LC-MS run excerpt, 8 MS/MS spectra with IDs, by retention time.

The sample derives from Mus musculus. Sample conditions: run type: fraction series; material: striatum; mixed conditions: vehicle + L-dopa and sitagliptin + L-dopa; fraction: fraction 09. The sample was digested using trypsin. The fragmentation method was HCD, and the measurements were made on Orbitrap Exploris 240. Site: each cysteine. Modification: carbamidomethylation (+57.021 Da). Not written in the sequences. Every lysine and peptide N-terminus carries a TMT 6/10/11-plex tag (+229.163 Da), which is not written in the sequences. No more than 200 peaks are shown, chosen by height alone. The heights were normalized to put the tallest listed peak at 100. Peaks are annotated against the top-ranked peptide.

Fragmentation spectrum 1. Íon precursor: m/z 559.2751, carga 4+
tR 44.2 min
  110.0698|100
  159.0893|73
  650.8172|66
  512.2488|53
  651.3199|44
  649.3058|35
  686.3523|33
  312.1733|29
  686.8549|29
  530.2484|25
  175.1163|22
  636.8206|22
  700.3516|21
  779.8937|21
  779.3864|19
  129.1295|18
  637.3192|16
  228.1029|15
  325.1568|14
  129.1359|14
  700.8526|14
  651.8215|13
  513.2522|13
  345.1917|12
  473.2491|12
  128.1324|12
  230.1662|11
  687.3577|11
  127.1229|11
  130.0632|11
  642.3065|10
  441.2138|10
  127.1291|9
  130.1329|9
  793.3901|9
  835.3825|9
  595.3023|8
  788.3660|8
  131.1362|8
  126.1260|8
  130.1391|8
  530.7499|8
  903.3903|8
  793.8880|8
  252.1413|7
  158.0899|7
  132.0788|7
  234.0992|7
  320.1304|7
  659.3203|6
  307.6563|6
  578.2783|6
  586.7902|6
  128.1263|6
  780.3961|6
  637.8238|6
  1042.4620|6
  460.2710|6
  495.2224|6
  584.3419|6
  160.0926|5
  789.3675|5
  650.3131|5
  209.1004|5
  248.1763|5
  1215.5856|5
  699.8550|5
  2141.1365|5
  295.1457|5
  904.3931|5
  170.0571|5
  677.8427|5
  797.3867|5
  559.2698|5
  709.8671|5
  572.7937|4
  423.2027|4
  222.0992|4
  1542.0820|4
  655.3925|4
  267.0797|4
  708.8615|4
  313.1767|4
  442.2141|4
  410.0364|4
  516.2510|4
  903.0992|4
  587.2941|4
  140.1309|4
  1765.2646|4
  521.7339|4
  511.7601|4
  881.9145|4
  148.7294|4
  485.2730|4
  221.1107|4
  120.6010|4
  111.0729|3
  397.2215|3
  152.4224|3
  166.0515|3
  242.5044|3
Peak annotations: immonium H at 110.0698, immonium H iso1 at 111.0729, reporter ion at 126.1260, reporter ion at 127.1229, reporter ion at 127.1291, reporter ion at 128.1263, reporter ion at 128.1324, reporter ion at 129.1295, reporter ion at 129.1359, reporter ion at 130.1329, reporter ion at 130.1391, reporter ion at 131.1362, y1-NH3+ at 158.0899, immonium W at 159.0893, immonium W iso1 at 160.0926, y1+ at 175.1163, HA internal at 209.1004, y3++ at 221.1107, intact tag at 230.1662, y2-NH3+ at 295.1457, y2+ at 312.1733, y2+ iso1 at 313.1767, y5++ at 325.1568, b1+ at 345.1917, y3-H2O+ at 423.2027, y3+ at 441.2138, y3+ iso1 at 442.2141, b2+ at 473.2491, y4-NH3+ at 495.2224, y4+ at 512.2488, y4+ iso1 at 513.2522, b6-NH3++ at 521.7339, b6++ at 530.2484, b6++ iso1 at 530.7499, p++++ at 559.2698, b7-NH3++ at 578.2783, b7++ at 586.7902, b7++ iso1 at 587.2941, y5+ at 649.3058, y5+ iso1 at 650.3131, b8++ at 650.8172, b8++ iso1 at 651.3199, b8++ iso2 at 651.8215, b3+ at 659.3203, b9++ at 700.3516, b9++ iso1 at 700.8526, b4+ at 788.3660, b4+ iso1 at 789.3675, b10++ at 793.3901, b10++ iso1 at 793.8880, y6+ at 835.3825, b5+ at 903.3903, b5+ iso1 at 904.3931, b6-NH3+ at 1042.4620
Proposed sequence: DQWEDRIQVWHAEHR - near certain
Modified residues: only the fixed ones; Mass error: -11.9 ppm; Bonds covered: 14 of 14; Protein's organism: Mus musculus

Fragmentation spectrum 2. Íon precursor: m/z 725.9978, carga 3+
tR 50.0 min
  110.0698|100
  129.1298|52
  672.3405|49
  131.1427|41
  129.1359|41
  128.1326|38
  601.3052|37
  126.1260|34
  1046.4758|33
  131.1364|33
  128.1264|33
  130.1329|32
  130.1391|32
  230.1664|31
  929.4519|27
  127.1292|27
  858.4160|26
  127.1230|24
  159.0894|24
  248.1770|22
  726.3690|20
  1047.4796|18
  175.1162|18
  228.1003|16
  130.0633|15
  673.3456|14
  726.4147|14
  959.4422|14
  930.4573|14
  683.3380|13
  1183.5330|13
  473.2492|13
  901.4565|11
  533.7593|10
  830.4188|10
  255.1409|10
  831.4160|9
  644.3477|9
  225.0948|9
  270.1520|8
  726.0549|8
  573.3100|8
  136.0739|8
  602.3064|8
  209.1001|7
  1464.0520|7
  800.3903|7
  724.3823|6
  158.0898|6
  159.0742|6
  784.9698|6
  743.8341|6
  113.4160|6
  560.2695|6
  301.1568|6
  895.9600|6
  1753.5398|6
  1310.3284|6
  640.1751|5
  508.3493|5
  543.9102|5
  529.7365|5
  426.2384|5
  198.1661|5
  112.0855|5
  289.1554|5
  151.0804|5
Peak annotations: immonium H at 110.0698, immonium R-NH3 at 112.0855, reporter ion at 126.1260, reporter ion at 127.1230, reporter ion at 127.1292, reporter ion at 128.1264, reporter ion at 128.1326, reporter ion at 129.1298, reporter ion at 129.1359, reporter ion at 130.1329, reporter ion at 130.1391, reporter ion at 131.1364, reporter ion at 131.1427, y1-NH3+ at 158.0898, immonium W at 159.0894, y1+ at 175.1162, AH internal at 209.1001, HS internal at 225.0948, intact tag at 230.1664, y2-NH3+ at 255.1409, y4-CH4SO+ at 426.2384, b3+ at 473.2492, b8++ at 533.7593, a4+ at 573.3100, b4+ at 601.3052, b4+ iso1 at 602.3064, a5+ at 644.3477, b5+ at 672.3405, b5+ iso1 at 673.3456, y7-CH4SO+ at 683.3380, b12++ at 743.8341, a6+ at 830.4188, a6+ iso1 at 831.4160, b6+ at 858.4160, a7+ at 901.4565, b7+ at 929.4519, b7+ iso1 at 930.4573, y9-CH4SO+ at 959.4422, y10-CH4SO+ at 1046.4758, y10-CH4SO+ iso1 at 1047.4796, y11-CH4SO+ at 1183.5330
Proposed sequence: GDAQAWAHSEFGAEAM(+15.99)PR - very likely
Modified residues: oxidation on M16; Mass error: -13.3 ppm; Bonds covered: 8 of 17; Protein's organism: Mus musculus

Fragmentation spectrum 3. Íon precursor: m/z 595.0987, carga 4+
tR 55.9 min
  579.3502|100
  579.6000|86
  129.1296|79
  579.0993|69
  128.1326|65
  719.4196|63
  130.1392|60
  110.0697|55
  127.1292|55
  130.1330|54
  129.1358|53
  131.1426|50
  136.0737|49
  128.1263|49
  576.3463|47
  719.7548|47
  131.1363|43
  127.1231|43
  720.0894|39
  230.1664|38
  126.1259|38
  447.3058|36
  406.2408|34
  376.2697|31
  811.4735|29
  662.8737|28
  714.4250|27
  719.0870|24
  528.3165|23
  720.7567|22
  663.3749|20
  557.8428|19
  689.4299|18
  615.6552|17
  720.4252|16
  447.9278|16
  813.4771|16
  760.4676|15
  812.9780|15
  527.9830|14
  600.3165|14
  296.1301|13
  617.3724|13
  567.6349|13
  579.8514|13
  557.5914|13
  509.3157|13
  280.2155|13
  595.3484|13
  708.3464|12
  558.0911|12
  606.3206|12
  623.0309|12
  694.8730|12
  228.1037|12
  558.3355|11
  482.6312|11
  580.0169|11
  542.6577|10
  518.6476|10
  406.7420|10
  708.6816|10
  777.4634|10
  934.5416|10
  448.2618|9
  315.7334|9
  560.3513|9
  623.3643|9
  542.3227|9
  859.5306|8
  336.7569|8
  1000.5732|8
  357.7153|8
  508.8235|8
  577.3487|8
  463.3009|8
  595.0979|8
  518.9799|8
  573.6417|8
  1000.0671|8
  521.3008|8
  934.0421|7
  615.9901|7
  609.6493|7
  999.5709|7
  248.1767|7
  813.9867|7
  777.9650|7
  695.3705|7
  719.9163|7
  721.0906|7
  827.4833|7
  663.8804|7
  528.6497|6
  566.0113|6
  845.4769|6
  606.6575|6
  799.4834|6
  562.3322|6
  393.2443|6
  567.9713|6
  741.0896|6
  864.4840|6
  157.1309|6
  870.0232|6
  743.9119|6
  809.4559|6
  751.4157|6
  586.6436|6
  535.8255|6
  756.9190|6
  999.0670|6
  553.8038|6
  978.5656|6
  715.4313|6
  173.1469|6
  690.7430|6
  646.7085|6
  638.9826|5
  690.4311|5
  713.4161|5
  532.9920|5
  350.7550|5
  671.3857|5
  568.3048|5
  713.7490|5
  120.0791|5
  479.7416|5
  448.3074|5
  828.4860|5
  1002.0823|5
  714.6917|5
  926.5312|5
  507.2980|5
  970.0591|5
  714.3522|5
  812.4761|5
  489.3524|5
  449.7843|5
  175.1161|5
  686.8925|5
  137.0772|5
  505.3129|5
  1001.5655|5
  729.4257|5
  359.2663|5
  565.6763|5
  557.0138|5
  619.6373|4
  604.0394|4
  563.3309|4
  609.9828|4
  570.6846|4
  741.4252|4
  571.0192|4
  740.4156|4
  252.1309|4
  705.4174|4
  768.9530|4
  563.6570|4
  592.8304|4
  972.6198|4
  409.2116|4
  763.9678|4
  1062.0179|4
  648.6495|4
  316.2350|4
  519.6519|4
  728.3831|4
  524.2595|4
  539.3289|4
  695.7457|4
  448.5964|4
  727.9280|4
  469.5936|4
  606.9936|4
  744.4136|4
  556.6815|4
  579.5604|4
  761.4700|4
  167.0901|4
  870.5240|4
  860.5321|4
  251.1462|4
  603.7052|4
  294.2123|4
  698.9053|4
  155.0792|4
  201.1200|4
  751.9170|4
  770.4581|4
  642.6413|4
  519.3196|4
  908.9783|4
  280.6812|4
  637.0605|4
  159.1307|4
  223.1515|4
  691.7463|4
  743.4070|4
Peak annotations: reporter ion at 126.1259, reporter ion at 127.1231, reporter ion at 127.1292, reporter ion at 128.1263, reporter ion at 128.1326, reporter ion at 129.1296, reporter ion at 129.1358, reporter ion at 130.1330, reporter ion at 130.1392, reporter ion at 131.1363, reporter ion at 131.1426, intact tag at 230.1664, b1++ at 294.2123, b2++ at 350.7550, y1+ at 376.2697, y2+ at 447.3058, y2+ iso1 at 448.3074, y3-H2O+ at 558.3355, b11+++ at 563.6570, y3+ at 576.3463, y3+ iso1 at 577.3487, p-CH4SO++++ at 579.0993, p-CH4SO++++ iso1 at 579.3502, p-CH4SO++++ iso2 at 579.6000, p-CH4SO++++ iso3 at 579.8514, p++++ at 595.0979, p++++ iso1 at 595.3484, y10++ at 686.8925, y4+ at 689.4299, y4+ iso1 at 690.4311, b8-NH3++ at 694.8730, b8-NH3++ iso1 at 695.3705, b9-NH3++ at 751.4157, b9-NH3++ iso1 at 751.9170, y5+ at 760.4676, y5+ iso1 at 761.4700, b10++ at 809.4559, y6+ at 859.5306, y6+ iso1 at 860.5321, y7+ at 972.6198
Proposed sequence: KLTGM(+15.99)ERDLVAIEAK - very likely
Modified residues: oxidation on M5; Mass error: -15.2 ppm; Bonds covered: 10 of 14; Protein's organism: Mus musculus

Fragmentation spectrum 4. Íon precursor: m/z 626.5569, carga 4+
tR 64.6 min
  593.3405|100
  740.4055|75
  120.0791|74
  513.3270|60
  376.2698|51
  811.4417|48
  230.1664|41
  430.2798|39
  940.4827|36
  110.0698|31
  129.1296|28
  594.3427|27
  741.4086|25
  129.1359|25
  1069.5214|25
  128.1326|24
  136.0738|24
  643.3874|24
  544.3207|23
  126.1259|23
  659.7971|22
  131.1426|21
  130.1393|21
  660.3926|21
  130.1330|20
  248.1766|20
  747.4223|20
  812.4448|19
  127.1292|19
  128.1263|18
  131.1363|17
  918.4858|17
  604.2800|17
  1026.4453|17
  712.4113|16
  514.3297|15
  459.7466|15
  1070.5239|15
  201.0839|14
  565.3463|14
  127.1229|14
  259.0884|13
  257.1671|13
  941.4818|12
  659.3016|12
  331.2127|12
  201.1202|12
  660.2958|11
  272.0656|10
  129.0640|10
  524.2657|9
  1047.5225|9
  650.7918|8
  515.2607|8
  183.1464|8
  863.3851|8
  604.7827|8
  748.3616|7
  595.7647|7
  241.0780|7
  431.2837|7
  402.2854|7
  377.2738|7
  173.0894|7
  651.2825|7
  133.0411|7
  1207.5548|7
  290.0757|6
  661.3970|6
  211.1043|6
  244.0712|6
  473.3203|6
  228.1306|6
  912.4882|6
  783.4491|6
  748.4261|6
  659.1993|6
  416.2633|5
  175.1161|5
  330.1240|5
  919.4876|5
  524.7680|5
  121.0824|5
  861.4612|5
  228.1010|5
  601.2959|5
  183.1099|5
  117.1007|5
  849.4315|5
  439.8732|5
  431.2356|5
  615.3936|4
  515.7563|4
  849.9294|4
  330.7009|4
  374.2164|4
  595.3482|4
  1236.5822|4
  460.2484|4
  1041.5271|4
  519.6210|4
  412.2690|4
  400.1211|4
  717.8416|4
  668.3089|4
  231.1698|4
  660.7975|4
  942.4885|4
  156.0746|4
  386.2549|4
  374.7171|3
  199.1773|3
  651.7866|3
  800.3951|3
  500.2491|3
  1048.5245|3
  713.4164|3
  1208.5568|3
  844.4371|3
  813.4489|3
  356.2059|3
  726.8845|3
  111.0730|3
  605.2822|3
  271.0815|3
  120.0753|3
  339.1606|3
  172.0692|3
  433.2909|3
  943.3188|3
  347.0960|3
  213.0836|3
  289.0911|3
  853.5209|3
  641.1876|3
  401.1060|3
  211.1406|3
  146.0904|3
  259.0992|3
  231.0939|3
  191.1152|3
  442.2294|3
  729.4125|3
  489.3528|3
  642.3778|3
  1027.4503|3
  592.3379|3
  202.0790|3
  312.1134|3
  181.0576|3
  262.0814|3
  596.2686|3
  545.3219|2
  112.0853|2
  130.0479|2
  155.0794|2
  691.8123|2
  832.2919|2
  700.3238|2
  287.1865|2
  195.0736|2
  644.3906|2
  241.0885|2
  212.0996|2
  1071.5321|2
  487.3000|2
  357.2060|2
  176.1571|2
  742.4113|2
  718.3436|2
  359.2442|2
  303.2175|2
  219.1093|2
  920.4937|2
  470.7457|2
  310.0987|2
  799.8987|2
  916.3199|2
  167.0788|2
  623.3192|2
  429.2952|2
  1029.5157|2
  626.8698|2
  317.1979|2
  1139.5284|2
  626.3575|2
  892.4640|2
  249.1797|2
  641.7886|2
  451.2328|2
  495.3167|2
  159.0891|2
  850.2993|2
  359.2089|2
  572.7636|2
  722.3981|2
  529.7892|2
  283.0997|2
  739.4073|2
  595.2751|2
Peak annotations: immonium H at 110.0698, immonium H iso1 at 111.0730, immonium F at 120.0791, immonium F iso1 at 121.0824, reporter ion at 126.1259, reporter ion at 127.1229, reporter ion at 127.1292, reporter ion at 128.1263, reporter ion at 128.1326, reporter ion at 129.1296, reporter ion at 129.1359, reporter ion at 130.1330, reporter ion at 130.1393, reporter ion at 131.1363, reporter ion at 131.1426, immonium C(cam) at 133.0411, immonium Y at 136.0738, GN internal at 172.0692, AE-CO internal at 173.0894, FA-CO internal at 191.1152, AE internal at 201.0839, NS internal at 202.0790, FA internal at 219.1093, VQ internal at 228.1306, intact tag at 230.1664, EE-CO internal at 231.0939, intact tag iso1 at 231.1698, EE-H2O internal at 241.0780, GNS-H2O internal at 241.0885, y2++ at 257.1671, EE internal at 259.0884, GNS internal at 259.0992, CE-CO internal at 262.0814, CE-H2O internal at 272.0656, QC internal at 289.0911, CE internal at 290.0757, a1+ at 303.2175, AEE-H2O internal at 312.1134, AEE internal at 330.1240, y3++ at 330.7009, b1+ at 331.2127, CEG internal at 347.0960, y1-NH3+ at 359.2442, y4++ at 374.2164, y4++ iso1 at 374.7171, y1+ at 376.2698, y1+ iso1 at 377.2738, a2+ at 402.2854, b2-H2O+ at 412.2690, b2+ at 430.2798, y5++ at 431.2356, b2+ iso1 at 431.2837, y6-NH3++ at 451.2328, y6++ at 459.7466, y6++ iso1 at 460.2484, y2-H2O+ at 495.3167, y2+ at 513.3270, y2+ iso1 at 514.3297, y7-H2O++ at 515.2607, y7++ at 524.2657, y7++ iso1 at 524.7680, a3+ at 565.3463, b3+ at 593.3405, b3+ iso1 at 594.3427, y8-H2O++ at 595.2751, b3+ iso2 at 595.3482, y8-NH3++ at 595.7647, y8-NH3++ iso1 at 596.2686, y8++ at 604.2800, y8++ iso1 at 604.7827, y8++ iso2 at 605.2822, y3-H2O+ at 642.3778, y9-H2O++ at 659.3016, y9-NH3++ at 659.7971, y9-NH3++ iso1 at 660.2958, y3+ at 660.3926, y9-NH3++ iso2 at 660.7975, y3+ iso1 at 661.3970, y9++ at 668.3089, a4+ at 712.4113, a4+ iso1 at 713.4164, y10++ at 717.8416, y10++ iso1 at 718.3436, b4-H2O+ at 722.3981, y4-H2O+ at 729.4125, b4+ at 740.4055, b4+ iso1 at 741.4086, b4+ iso2 at 742.4113, y4+ at 747.4223, y4+ iso1 at 748.4261, a5+ at 783.4491, b5+ at 811.4417, b5+ iso1 at 812.4448, b5+ iso2 at 813.4489, y5-NH3+ at 844.4371, y5+ at 861.4612, a6+ at 912.4882, y6+ at 918.4858, y6+ iso1 at 919.4876, y6+ iso2 at 920.4937, b6+ at 940.4827, b6+ iso1 at 941.4818, b6+ iso2 at 942.4885, y7-H2O+ at 1029.5157, a7+ at 1041.5271, y7+ at 1047.5225, y7+ iso1 at 1048.5245, b7+ at 1069.5214, b7+ iso1 at 1070.5239, b7+ iso2 at 1071.5321, y8+ at 1207.5548, y8+ iso1 at 1208.5568
Proposed sequence: TVYFAEEVQCEGNSFHK - near certain
Modified residues: only the fixed ones; Mass error: -10.8 ppm; Bonds covered: 16 of 16; Protein's organism: Mus musculus

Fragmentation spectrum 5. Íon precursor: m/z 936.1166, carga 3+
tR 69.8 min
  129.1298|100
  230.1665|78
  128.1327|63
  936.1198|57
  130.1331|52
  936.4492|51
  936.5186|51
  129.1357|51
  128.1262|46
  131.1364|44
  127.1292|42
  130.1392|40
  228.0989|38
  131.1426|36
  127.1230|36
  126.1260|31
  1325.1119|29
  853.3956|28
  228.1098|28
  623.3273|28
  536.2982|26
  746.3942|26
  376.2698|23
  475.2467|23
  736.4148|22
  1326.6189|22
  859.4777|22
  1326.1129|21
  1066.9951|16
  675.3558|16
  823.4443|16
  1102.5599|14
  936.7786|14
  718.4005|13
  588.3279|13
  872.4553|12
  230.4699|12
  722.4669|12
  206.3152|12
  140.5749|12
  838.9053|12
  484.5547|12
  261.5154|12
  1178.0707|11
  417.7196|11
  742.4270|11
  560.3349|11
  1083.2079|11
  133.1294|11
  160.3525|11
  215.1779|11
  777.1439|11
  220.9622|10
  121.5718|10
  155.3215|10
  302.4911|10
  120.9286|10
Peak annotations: reporter ion at 126.1260, reporter ion at 127.1230, reporter ion at 127.1292, reporter ion at 128.1262, reporter ion at 128.1327, reporter ion at 129.1298, reporter ion at 129.1357, reporter ion at 130.1331, reporter ion at 130.1392, reporter ion at 131.1364, reporter ion at 131.1426, intact tag at 230.1665, y1+ at 376.2698, b2+ at 475.2467, y2+ at 536.2982, a3+ at 560.3349, b3+ at 588.3279, y3+ at 623.3273, b4+ at 675.3558, y4-H2O+ at 718.4005, y4+ at 736.4148, b5+ at 746.3942, y5+ at 823.4443, b6+ at 859.4777, p+++ at 936.1198, p+++ iso1 at 936.4492, p+++ iso2 at 936.7786, b8+ at 1102.5599
Proposed sequence: MNLSAIQDREICCYSISCK - near certain
Modified residues: only the fixed ones; Mass error: -14.5 ppm; Bonds covered: 11 of 18

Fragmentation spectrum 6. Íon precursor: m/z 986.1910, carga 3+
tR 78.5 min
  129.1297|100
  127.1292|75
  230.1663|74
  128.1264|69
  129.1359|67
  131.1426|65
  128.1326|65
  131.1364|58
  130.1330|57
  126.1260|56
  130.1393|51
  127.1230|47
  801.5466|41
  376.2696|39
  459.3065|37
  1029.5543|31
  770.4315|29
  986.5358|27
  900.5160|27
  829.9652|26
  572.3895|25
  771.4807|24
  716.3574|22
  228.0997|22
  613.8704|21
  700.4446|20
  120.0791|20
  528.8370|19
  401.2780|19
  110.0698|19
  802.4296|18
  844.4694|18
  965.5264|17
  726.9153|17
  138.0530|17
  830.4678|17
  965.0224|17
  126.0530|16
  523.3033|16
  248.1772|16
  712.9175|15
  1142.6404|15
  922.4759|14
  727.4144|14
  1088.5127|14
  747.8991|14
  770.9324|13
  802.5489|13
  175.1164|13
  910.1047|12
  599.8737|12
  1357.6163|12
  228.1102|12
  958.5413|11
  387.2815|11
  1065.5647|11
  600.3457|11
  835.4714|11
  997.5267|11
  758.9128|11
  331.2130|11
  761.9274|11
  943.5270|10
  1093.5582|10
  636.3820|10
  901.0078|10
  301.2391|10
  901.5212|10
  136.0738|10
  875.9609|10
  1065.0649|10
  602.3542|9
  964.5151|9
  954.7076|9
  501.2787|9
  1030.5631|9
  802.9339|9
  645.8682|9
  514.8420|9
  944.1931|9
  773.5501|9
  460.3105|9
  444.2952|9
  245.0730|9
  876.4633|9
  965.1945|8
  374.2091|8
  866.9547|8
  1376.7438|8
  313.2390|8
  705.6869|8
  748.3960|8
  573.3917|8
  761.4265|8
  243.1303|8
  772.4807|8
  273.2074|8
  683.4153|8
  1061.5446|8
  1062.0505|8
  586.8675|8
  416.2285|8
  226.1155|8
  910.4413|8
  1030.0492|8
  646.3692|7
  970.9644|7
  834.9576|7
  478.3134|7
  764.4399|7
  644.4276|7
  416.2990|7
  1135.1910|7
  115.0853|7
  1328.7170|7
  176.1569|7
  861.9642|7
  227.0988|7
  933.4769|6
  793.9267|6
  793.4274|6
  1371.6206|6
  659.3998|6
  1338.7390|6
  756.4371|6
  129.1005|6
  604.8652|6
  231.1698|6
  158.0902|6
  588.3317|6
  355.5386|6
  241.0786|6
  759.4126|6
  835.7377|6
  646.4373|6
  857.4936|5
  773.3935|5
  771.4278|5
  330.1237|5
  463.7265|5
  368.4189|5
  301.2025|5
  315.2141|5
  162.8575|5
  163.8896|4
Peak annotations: immonium F at 120.0791, reporter ion at 126.1260, reporter ion at 127.1230, reporter ion at 127.1292, reporter ion at 128.1264, reporter ion at 128.1326, reporter ion at 129.1297, reporter ion at 129.1359, reporter ion at 130.1330, reporter ion at 130.1393, reporter ion at 131.1364, reporter ion at 131.1426, intact tag at 230.1663, intact tag iso1 at 231.1698, EEA internal at 330.1237, b1+ at 331.2130, y4-NH3++ at 374.2091, y1+ at 376.2696, b3++ at 401.2780, a2+ at 416.2990, b2+ at 444.2952, y2-CH4SO+ at 459.3065, y2-CH4SO+ iso1 at 460.3105, b5++ at 478.3134, y2+ at 523.3033, b6++ at 528.8370, y3-CH4SO+ at 572.3895, y3-CH4SO+ iso1 at 573.3917, b7++ at 602.3542, y3+ at 636.3820, b8++ at 645.8682, b8++ iso1 at 646.3692, y4-CH4SO+ at 700.4446, b10++ at 758.9128, b10++ iso1 at 759.4126, y4+ at 764.4399, y5-CH4SO+ at 771.4807, y5-CH4SO+ iso1 at 772.4807, a3+ at 773.5501, b11-H2O++ at 793.4274, b11-H2O++ iso1 at 793.9267, b3+ at 801.5466, b11++ at 802.4296, b3+ iso1 at 802.5489, b11++ iso1 at 802.9339, y5+ at 835.4714, b12-H2O++ at 866.9547, b12++ at 875.9609, b12++ iso1 at 876.4633, y6-CH4SO+ at 900.5160, y6-CH4SO+ iso1 at 901.5212, y6+ at 964.5151, b15++ at 1061.5446, b15++ iso1 at 1062.0505, y7+ at 1093.5582, y8-CH4SO+ at 1142.6404, y10-CH4SO+ at 1376.7438
Proposed sequence: TLKPGTM(+15.99)SPESFLEEAQIM(+15.99)K - near certain
Modified residues: oxidation on M7 and oxidation on M19; Mass error: -13.3 ppm; Bonds covered: 17 of 19; Protein's organism: Mus musculus

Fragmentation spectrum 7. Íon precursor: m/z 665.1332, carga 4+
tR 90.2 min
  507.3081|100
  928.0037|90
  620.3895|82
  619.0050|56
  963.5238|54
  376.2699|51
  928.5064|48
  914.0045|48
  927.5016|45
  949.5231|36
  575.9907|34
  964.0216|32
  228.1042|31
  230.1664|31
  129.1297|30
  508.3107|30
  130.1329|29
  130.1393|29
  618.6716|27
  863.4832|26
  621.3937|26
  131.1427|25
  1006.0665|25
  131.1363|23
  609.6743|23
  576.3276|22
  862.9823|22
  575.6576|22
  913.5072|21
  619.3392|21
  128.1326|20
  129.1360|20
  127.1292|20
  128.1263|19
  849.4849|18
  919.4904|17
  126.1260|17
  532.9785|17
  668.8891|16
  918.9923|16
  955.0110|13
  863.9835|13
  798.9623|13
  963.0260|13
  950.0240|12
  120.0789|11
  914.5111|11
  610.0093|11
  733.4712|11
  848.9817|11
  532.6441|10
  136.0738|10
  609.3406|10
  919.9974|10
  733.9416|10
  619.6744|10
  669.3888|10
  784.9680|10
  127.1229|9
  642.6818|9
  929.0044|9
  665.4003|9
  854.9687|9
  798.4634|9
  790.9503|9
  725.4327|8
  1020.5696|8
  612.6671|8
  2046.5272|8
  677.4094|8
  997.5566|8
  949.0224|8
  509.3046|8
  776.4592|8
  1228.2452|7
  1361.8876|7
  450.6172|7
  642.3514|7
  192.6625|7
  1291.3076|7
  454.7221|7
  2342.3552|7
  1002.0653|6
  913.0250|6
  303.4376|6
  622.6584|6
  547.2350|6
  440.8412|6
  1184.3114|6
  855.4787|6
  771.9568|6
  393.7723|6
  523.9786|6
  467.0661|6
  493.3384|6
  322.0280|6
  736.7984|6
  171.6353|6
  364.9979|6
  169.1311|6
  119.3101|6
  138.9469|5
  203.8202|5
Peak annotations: reporter ion at 126.1260, reporter ion at 127.1229, reporter ion at 127.1292, reporter ion at 128.1263, reporter ion at 128.1326, reporter ion at 129.1297, reporter ion at 129.1360, reporter ion at 130.1329, reporter ion at 130.1393, reporter ion at 131.1363, reporter ion at 131.1427, intact tag at 230.1664, y1+ at 376.2699, y2+ at 507.3081, y2+ iso1 at 508.3107, b11+++ at 532.6441, b11+++ iso1 at 532.9785, b12+++ at 575.6576, b12+++ iso1 at 575.9907, b12+++ iso2 at 576.3276, b13+++ at 618.6716, b13+++ iso1 at 619.0050, b13+++ iso2 at 619.3392, b13+++ iso3 at 619.6744, y3+ at 620.3895, y3+ iso1 at 621.3937, b14+++ at 642.3514, b14+++ iso1 at 642.6818, b9-NH3++ at 668.8891, b9-NH3++ iso1 at 669.3888, b10-NH3++ at 725.4327, y4+ at 733.4712, b10++ at 733.9416, b11++ at 798.4634, b11++ iso1 at 798.9623, b12++ at 862.9823, b12++ iso1 at 863.4832, b12++ iso2 at 863.9835, b13-NH3++ at 918.9923, b13-NH3++ iso1 at 919.4904, b13-NH3++ iso2 at 919.9974, b13++ at 927.5016, b13++ iso1 at 928.0037, b13++ iso2 at 928.5064, b13++ iso3 at 929.0044, b14++ at 963.0260
Proposed sequence: RTLQILRENLEEEAIIMK - near certain
Modified residues: only the fixed ones; Mass error: -11.8 ppm; Bonds covered: 8 of 17; Protein's organism: Mus musculus

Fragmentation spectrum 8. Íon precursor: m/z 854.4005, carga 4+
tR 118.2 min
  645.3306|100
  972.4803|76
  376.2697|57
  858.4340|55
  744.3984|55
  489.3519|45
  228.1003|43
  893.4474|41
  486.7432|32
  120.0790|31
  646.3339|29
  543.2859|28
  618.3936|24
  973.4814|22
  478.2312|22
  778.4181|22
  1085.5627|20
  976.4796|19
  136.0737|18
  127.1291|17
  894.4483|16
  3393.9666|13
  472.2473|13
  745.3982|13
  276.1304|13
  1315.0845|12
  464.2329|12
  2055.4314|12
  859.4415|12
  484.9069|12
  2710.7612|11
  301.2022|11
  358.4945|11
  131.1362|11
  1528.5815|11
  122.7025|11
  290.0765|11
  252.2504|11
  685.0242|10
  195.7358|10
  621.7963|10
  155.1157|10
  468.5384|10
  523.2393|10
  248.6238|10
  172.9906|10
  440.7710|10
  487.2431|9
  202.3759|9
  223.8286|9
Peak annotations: immonium F at 120.0790, reporter ion at 127.1291, reporter ion at 131.1362, immonium Y at 136.0737, FQ internal at 276.1304, CE internal at 290.0765, b1+ at 301.2022, y1+ at 376.2697, y2+ at 489.3519, y3+ at 618.3936, b5+ at 645.3306, b5+ iso1 at 646.3339, b6+ at 744.3984, b6+ iso1 at 745.3982, y4+ at 778.4181, b7+ at 858.4340, b7+ iso1 at 859.4415, y5+ at 893.4474, y5+ iso1 at 894.4483, b8+ at 972.4803, b8+ iso1 at 973.4814, y6-CH4SO+ at 976.4796, b9+ at 1085.5627
Proposed sequence: AAGTDVNNIFQLTVEM(+15.99)FDYM(+15.99)DCELK - very likely
Modified residues: oxidation on M16 and oxidation on M20; Mass error: -14.8 ppm; Bonds covered: 11 of 24; Protein's organism: Mus musculus